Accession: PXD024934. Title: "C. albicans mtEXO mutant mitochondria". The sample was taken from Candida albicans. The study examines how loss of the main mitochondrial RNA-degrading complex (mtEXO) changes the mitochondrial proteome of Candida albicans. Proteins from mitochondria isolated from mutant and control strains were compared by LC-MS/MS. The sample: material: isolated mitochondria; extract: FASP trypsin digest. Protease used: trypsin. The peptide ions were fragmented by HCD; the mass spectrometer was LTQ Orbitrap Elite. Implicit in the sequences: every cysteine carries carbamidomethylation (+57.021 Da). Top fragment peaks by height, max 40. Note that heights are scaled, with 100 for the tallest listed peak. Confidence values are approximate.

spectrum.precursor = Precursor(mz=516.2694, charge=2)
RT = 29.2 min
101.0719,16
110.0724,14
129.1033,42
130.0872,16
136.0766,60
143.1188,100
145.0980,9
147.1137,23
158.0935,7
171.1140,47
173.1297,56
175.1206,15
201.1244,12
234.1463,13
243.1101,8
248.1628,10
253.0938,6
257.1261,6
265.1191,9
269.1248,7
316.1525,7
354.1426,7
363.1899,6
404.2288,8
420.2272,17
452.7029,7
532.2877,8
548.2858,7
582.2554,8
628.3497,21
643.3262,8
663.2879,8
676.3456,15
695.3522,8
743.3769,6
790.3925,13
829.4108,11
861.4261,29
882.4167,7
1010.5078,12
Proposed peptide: AVANGAQWSK
Assignment confidence: firm, 99%
Other contenders: -
Mods: none
Elemental formula: C45H70N14O14
Precursor mass error: +4.5 ppm
Share of listed intensity explained: 51%
Backbone bonds with an ion: 7 of 9
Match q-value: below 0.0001
Protein match: V-type proton ATPase catalytic subunit A (TFP1, Q5AJB1)
Protein positions: 561-570
Taxon: Candida albicans
Interpreted peaks: 101.0719 [imm(Q)], 129.1033 [y1-H2O+], 130.0872 [y1-NH3+], 143.1188 [a2+], 147.1137 [y1+], 171.1140 [b2+], 234.1463 [y2+], 243.1101 [internal-ANG], 257.1261 [internal-GAQ], 420.2272 [y3+], 548.2858 [y4+], 676.3456 [y6+], 790.3925 [y7+], 861.4261 [y8+]